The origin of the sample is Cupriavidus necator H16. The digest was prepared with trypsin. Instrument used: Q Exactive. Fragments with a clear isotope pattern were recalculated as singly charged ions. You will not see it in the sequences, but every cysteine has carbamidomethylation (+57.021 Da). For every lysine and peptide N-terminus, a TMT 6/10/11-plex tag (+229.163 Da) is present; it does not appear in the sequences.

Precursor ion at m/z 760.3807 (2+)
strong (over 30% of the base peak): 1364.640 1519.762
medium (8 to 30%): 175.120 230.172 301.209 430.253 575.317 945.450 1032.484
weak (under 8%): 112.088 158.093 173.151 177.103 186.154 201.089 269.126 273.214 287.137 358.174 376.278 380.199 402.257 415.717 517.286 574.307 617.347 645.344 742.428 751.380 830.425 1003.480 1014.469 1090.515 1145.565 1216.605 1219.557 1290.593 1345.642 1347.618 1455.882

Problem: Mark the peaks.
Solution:
| m/z | ion |
|---|---|
| 112.09 | Imm-R-NH3 |
| 158.09 | y1-NH3 |
| 175.12 | y1 |
| 201.09 | AE internal |
| 230.17 | intact tag |
| 273.21 | a1 |
| 287.14 | y2-NH3 |
| 301.21 | b1 |
| 358.17 | y3-NH3 |
| 402.26 | a2 |
| 430.25 | b2 |
| 517.29 | b3 |
| 574.31 | b4 |
| 575.32 | y5 |
| 617.35 | a5 |
| 645.34 | b5 |
| 751.38 | p-H2O++ |
| 830.43 | b7 |
| 945.45 | b8 |
| 1003.48 | y10 |
| 1014.47 | b9-H2O |
| 1032.48 | b9 |
| 1090.52 | y11 |
| 1145.57 | b10 |
| 1216.61 | b11 |
| 1219.56 | y12 |
| 1345.64 | b12 |
| 1519.76 | p |

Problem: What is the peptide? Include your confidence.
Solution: AESGANADSLAER
Posterior probability: 99%